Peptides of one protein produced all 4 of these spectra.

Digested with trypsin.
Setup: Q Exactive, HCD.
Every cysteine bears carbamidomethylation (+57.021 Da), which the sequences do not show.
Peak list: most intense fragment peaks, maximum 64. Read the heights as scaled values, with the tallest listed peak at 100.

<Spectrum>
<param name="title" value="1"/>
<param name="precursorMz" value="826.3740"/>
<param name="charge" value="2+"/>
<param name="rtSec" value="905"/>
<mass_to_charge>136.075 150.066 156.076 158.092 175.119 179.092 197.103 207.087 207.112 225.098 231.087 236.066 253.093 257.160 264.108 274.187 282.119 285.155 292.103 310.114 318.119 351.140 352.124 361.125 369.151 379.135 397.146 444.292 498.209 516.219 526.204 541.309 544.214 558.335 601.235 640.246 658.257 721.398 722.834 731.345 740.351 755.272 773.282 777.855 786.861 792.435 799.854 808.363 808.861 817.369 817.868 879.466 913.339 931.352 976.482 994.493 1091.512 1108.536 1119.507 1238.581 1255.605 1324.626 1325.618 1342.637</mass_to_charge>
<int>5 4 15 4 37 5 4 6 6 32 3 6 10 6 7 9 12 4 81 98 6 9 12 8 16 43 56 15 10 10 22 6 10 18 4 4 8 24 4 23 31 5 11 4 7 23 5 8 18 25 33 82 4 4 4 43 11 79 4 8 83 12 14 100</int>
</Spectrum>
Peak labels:
175.119 → y1
274.187 → y2
444.292 → y4
558.335 → y5
721.398 → y6
792.435 → y7
879.466 → y8
994.493 → y9
1108.536 → y10
1255.605 → y11
1342.637 → y12
740.351 → y13^2+
310.114 → b3
397.146 → b4
544.214 → b5
658.257 → b6
773.282 → b7
931.352 → b9
158.092 → y1-NH3
257.160 → y2-NH3
541.309 → y5-NH3
976.482 → y9-H2O
1091.512 → y10-NH3
1238.581 → y11-NH3
1324.626 → y12-H2O
1325.618 → y12-NH3
731.345 → y13-H2O^2+
292.103 → b3-H2O
379.135 → b4-H2O
526.204 → b5-H2O
640.246 → b6-H2O
755.272 → b7-H2O
913.339 → b9-H2O
282.119 → a3
369.151 → a4
516.219 → a5
817.369 → precursor-H2O^2+
817.868 → precursor-NH3^2+
197.103 → int. HS-CO
207.087 → int. HS-H2O
225.098 → int. HS
253.093 → int. DH
285.155 → int. NGL
136.075 → Y immonium
Putative peptide: GDHSFNDSAYNGLVR
Est. probability: 0.99

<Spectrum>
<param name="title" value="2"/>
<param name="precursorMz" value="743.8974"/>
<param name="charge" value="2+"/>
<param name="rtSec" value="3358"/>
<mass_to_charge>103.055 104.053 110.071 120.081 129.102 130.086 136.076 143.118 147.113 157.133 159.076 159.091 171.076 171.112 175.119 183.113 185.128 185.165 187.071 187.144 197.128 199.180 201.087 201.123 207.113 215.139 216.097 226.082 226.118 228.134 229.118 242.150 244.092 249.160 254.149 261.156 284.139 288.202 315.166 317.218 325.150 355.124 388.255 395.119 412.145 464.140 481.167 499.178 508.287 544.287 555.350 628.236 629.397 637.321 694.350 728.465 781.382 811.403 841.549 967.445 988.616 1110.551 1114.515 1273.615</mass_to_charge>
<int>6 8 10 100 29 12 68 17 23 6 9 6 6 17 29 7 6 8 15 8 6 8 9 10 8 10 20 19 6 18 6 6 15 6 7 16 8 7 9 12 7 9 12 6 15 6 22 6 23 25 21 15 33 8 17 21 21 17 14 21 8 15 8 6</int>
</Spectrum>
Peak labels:
147.113 → y1
317.218 → y3
388.255 → y4
629.397 → y7
728.465 → y8
841.549 → y9
988.616 → y10
226.082 → b2
355.124 → b3
412.145 → b4
499.178 → b5
129.102 → y1-H2O
130.086 → y1-NH3
555.350 → y6-NH3
395.119 → b4-NH3
481.167 → b5-H2O
628.236 → b6-H2O
242.150 → int. GAI
120.081 → F immonium
Putative peptide: (pyro)-QNEGSFLVGAIAGLK
Est. probability: 0.99
Likely interfering peptide: LNRPSNEVAEYLLNEAGVAVLTGTSFGESGEGYLR (5+), giving y1 175.119, b2 228.134, y2 288.202, y4 508.287, y6 694.350, y7 781.382, b7 811.403, y9 967.445, b10 1110.551, y10 1114.515, b11 1273.615

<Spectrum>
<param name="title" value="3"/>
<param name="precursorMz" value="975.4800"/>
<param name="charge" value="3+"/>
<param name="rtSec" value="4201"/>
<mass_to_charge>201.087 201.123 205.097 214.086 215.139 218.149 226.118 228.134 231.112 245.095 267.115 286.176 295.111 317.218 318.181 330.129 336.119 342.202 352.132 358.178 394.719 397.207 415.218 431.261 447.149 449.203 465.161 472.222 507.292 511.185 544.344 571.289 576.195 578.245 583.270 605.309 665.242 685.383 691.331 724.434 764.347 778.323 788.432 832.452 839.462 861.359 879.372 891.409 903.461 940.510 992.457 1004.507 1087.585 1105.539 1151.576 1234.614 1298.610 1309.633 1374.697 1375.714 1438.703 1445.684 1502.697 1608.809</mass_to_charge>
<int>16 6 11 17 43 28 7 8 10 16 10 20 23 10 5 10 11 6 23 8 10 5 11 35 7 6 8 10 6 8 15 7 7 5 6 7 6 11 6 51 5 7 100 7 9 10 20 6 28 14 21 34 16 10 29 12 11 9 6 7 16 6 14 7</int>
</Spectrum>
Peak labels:
218.149 → y2
317.218 → y3
431.261 → y4
544.344 → y5
788.432 → y7
394.719 → y7^2+
903.461 → y8
1004.507 → y9
1151.576 → y10
1298.610 → y11
1445.684 → y12
1502.697 → y13
215.139 → b2
286.176 → b3
415.218 → b4
764.347 → b7
879.372 → b8
992.457 → b9
1105.539 → b10
1309.633 → b12
201.123 → y2-NH3
724.434 → y7-CH4SO
839.462 → y8-CH4SO
940.510 → y9-CH4SO
1234.614 → y11-CH4SO
1438.703 → y13-CH4SO
1608.809 → y15-CH4SO
397.207 → b4-H2O
583.270 → b6-H2O
861.359 → b8-H2O
201.087 → int. AE
205.097 → int. FG
228.134 → int. IN
245.095 → int. PM(ox)
267.115 → int. FM(ox)-CO
295.111 → int. FM(ox)
318.181 → int. IFG
330.129 → int. AEE
336.119 → int. GYD
342.202 → int. DLI
352.132 → int. GFM(ox)
358.178 → int. PM(ox)I
449.203 → int. GYDL
465.161 → int. EGYD
472.222 → int. PM(ox)IN
511.185 → int. M(ox)FTD
571.289 → int. PM(ox)INV
Putative peptide: TLAEEGYDLIFGIGFM(ox)FTDPM(ox)INVAK
Est. probability: 0.90

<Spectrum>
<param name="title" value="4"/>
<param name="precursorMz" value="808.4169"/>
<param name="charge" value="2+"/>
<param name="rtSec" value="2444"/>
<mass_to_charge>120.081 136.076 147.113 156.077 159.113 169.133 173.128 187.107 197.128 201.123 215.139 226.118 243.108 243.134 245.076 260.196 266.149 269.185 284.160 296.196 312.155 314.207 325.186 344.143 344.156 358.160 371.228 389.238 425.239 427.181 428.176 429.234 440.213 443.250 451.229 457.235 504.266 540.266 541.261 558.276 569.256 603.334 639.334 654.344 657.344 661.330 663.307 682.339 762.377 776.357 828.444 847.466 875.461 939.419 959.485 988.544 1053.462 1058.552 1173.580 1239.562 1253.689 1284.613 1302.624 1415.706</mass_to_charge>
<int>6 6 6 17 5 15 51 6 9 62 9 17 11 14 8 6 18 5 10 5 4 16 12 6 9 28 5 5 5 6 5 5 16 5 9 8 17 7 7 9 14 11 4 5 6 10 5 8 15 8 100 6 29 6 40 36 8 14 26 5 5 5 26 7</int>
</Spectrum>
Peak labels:
147.113 → y1
260.196 → y2
389.238 → y3
504.266 → y4
603.334 → y5
828.444 → y7
959.485 → y8
1058.552 → y9
1173.580 → y10
1302.624 → y11
1415.706 → y12
201.123 → b2
314.207 → b3
443.250 → b4
558.276 → b5
657.344 → b6
371.228 → y3-H2O
1284.613 → y11-H2O
296.196 → b3-H2O
425.239 → b4-H2O
540.266 → b5-H2O
639.334 → b6-H2O
173.128 → a2
215.139 → int. IE-CO
226.118 → int. PQ
243.134 → int. IE
245.076 → int. ED
325.186 → int. PQV
344.143 → int. EDV
358.160 → int. IED
440.213 → int. PQVD
569.256 → int. PQVDE
682.339 → int. PQVDEL
Putative peptide: SLIEDVMPQVDELK
Est. probability: 0.99

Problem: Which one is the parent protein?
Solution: Basic membrane protein family protein (COPRO5265_0859, B5Y8V0, Coprothermobacter proteolyticus).

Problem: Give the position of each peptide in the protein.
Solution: GDHSFNDSAYNGLVR (47-61), TLAEEGYDLIFGIGFMFTDPMINVAK (103-128), QNEGSFLVGAIAGLK (158-172), SLIEDVMPQVDELK (347-360).

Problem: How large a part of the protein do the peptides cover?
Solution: The peptides cover 70 of the 383 residues, i.e. 18%.